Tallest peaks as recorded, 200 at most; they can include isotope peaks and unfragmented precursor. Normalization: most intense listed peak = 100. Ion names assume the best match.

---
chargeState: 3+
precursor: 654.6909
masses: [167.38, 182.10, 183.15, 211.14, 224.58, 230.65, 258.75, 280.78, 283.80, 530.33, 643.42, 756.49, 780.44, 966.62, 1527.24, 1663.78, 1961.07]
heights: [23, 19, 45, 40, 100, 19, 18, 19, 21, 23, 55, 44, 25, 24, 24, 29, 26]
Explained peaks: 530.33 (y4), 643.42 (y5 +L), 756.49 (y6 +I), 966.62 (y8 +PI), 780.44 (y13^2+)
Rank 1: TPGFEYATEPIILELLR
Confidence: high, 90%
Chemical formula: C92H144N20O27; Calculated mass: 1961.0510 Da; Share of listed intensity explained: 31%; Cleavages seen: 5 of 16; Source protein: Uncharacterized protein (NVIE_009300, A0A060HIK8); Location: 87-103; Precursor neutral mass: 1961.051 Da; Residues the ladder does not order: T1-F4, E5-E9, P10-I11, E14-R17

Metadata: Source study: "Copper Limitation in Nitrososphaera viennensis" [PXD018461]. The sample derives from Nitrososphaera viennensis EN76. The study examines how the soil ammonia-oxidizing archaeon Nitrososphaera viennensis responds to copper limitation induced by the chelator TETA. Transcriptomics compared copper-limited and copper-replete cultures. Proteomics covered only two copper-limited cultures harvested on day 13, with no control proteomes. Recorded for this sample: strain: EN76; material: cells; treatment: copper limitation (TETA chelator); time: 13 days; extract: TRIzol protein extract. Peptides were produced with trypsin as the protease. Run on Q Exactive Plus. Fragment m/z values are singly charged equivalents where a charge could be assigned, and as recorded otherwise.